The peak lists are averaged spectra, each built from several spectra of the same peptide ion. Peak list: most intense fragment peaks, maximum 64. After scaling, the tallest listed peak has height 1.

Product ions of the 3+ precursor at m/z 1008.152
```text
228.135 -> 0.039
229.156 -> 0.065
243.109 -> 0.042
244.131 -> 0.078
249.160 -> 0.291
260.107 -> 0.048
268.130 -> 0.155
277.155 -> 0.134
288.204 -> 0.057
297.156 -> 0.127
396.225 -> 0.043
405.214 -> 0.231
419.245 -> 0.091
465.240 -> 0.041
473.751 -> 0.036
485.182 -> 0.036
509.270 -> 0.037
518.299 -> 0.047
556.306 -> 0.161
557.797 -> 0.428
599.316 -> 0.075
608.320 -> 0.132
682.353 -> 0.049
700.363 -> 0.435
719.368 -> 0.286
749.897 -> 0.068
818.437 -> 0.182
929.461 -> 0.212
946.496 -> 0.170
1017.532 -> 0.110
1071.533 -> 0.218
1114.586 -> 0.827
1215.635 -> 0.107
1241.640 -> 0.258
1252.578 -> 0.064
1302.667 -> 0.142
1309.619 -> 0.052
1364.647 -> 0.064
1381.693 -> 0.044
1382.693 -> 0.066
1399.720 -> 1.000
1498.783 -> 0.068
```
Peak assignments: 228.135: int QV, 243.109: int QN, 249.160: a2, 260.107: int MQ, 277.155: b2, 288.204: y2, 297.156: int PAQ, 396.225: int PAQV, 405.214: b3, 419.245: y3, 465.240: y7-NH3++, 473.751: y7++, 509.270: y8++, 518.299: b4, 556.306: y4, 557.797: y9++, 599.316: y10-H2O++, 608.320: y10++, 700.363: y12++, 719.368: y5, 749.897: y13++, 818.437: y6, 929.461: y7-NH3, 946.496: y7, 1017.532: y8, 1114.586: y9, 1215.635: y10, 1302.667: y11, 1309.619: y23++, 1364.647: y24-H2O++, 1382.693: y12-NH3, 1399.720: y12, 1498.783: y13
Proposed peptides: {"YLQLCAEQNMQVCVPSTPAQVYHMLR": "99%"}
Modifications: none
Chemical formula: C131H208N36O38S4
Calculated mass: 3021.4333 Da
Bond coverage: 15 of 25
Protein match: 2-oxoglutarate dehydrogenase E1 component (sucA, P0AFG3)
Position in protein: 737-762
Order not shown by the fragments: Y1-L2, C5-C13, L25-R26

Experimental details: The biological source of the sample is Escherichia coli. Precursor fragmentation: HCD.